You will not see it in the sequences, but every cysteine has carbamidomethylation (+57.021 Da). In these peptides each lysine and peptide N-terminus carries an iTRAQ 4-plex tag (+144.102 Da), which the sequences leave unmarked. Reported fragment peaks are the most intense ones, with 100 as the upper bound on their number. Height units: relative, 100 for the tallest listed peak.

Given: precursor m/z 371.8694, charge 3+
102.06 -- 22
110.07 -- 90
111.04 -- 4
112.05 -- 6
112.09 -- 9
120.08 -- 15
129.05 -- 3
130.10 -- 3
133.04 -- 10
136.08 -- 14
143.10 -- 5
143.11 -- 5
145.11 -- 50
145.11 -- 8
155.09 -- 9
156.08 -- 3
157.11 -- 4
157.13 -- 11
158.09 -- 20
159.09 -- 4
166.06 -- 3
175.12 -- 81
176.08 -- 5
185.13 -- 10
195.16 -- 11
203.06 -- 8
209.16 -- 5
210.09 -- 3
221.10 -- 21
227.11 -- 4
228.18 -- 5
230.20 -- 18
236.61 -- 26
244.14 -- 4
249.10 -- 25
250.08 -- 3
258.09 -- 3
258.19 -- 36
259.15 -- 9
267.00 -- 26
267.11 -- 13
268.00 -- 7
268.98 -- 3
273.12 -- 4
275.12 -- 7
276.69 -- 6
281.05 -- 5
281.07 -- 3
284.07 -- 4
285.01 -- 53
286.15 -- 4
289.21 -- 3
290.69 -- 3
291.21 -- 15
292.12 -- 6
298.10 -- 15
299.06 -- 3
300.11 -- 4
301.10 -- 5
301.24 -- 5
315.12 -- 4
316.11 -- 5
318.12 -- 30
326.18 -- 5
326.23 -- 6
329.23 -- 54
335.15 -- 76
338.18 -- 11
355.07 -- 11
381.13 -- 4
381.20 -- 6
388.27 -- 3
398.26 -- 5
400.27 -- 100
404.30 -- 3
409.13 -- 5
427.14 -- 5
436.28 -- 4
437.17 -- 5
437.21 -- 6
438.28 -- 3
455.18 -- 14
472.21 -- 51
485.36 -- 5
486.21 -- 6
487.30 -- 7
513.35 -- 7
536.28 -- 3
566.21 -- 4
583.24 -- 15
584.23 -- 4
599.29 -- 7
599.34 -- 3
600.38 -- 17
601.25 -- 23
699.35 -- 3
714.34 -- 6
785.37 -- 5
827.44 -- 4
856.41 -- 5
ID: IAALEHCR
Certainty: almost certain, 99%
Modified residues: only the fixed ones
Molecular formula: C44[13C]3H80N15[15N]O13S
Theoretical neutral mass: 1112.5882 Da
Precursor mass error: -1.7 ppm
Matched intensity: 65%
Cleavages seen: 7 of 7
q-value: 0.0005
Source protein: Sperm acrosome-associated protein 9 (Spaca9, Q7TPM5)
Position in protein: 26-33
Neutral mass: 1112.586 Da
Order not shown by the fragments: none
Matched peaks:
175.12	y1
335.15	y2
472.21	y3
236.61	y3^2+
601.25	y4
714.34	y5
785.37	y6
856.41	y7
258.19	b1
329.23	b2
400.27	b3
513.35	b4
157.11	y1-H2O
158.09	y1-NH3
318.12	y2-NH3
455.18	y3-NH3
583.24	y4-H2O
292.12	y4-H2O^2+
230.20	a1
301.24	a2
485.36	a4
157.13	internal AL-CO
185.13	internal AL
249.10	internal EH-H2O
267.11	internal EH
298.10	internal HC
409.13	internal EHC-H2O
427.14	internal EHC
102.06	immonium E
110.07	immonium H
112.09	immonium R-NH3
133.04	immonium C(cam)
145.11	intact tag

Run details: Sample organism: Mus musculus. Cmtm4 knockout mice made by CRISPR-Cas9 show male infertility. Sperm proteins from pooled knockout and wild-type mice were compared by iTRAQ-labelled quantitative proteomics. Conditions of this sample: material: sperm; itraq mix: Cmtm4 knockout and wild type. The protein sample was treated with trypsin for digestion. Which instrument? Q Exactive.